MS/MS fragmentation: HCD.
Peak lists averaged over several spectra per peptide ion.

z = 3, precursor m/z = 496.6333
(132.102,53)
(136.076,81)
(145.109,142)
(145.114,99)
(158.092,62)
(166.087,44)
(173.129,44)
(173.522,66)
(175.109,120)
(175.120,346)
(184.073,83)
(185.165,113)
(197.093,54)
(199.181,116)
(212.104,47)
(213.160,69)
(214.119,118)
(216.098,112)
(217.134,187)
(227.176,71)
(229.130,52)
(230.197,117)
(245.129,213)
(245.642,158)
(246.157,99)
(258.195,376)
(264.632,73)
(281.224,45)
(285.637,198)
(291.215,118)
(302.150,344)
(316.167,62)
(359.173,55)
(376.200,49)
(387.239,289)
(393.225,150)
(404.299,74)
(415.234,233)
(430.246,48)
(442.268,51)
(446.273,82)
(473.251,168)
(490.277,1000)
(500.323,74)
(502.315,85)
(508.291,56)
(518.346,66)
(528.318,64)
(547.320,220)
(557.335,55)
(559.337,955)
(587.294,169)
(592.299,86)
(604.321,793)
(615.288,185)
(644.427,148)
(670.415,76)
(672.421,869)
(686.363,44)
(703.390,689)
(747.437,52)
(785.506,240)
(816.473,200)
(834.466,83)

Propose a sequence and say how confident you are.
(+144.10)-IPFGIIVNPFAR - 99%

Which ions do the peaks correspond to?
175.120 -> y1; 246.157 -> y2; 393.225 -> y3; 490.277 -> y4; 245.642 -> y4++; 604.321 -> y5; 703.390 -> y6; 816.473 -> y7; 258.195 -> b1; 502.315 -> b3; 559.337 -> b4; 672.421 -> b5; 785.506 -> b6; 158.092 -> y1-NH3; 229.130 -> y2-NH3; 376.200 -> y3-NH3; 473.251 -> y4-NH3; 587.294 -> y5-NH3; 686.363 -> y6-NH3; 230.197 -> a1; 644.427 -> a5; 185.165 -> int IV-CO; 199.181 -> int II-CO; 212.104 -> int NP; 213.160 -> int IV; 214.119 -> int VN; 217.134 -> int PF-CO; 227.176 -> int II; 245.129 -> int PF; 302.150 -> int PFG; 316.167 -> int PFA; 359.173 -> int NPF; 415.234 -> int PFGI; 528.318 -> int PFGII; 145.109 -> cleaved tag